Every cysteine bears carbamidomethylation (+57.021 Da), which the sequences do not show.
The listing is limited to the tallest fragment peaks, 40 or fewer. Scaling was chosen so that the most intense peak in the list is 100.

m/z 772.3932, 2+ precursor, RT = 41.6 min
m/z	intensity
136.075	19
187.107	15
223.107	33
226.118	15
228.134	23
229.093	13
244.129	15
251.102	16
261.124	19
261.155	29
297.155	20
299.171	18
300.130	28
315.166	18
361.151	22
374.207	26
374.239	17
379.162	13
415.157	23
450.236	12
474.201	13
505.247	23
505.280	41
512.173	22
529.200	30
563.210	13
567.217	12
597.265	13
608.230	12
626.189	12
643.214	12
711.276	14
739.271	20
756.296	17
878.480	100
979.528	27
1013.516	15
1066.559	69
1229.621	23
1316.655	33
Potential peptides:
1. AGVSYSTPYIMINK - very high
Modified residues: none
Molecular formula: C70H110N16O21S
Monoisotopic mass: 1542.7752 Da
Cleavages seen: 8 of 13
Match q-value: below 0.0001
Order not shown by the fragments: A1-V3, P8-I10, N13-K14
Identified fragments:
  261.155 y2+
  374.239 y3+
  505.280 y4+
  878.480 y7+
  979.528 y8+
  1066.559 y9+
  1229.621 y10+
  1316.655 y11+
  228.134 b3+
  315.166 b4+
  244.129 y2-NH3+
  297.155 b4-H2O+
  187.107 internal VS
  223.107 internal SY-CO
  251.102 internal SY
  261.124 internal PY
  374.207 internal PYI
  505.247 internal PYIM
  136.075 imm(Y)

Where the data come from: The sample analysed here came from Prevotella intermedia ATCC 25611 = DSM 20706. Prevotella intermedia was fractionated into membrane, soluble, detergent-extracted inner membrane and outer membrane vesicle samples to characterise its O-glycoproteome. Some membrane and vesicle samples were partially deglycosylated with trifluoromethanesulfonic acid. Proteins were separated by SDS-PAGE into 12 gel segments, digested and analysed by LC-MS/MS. Conditions of this sample: strain: ATCC 25611. Enzyme used for proteolysis: trypsin. The instrument used was Orbitrap Fusion Lumos.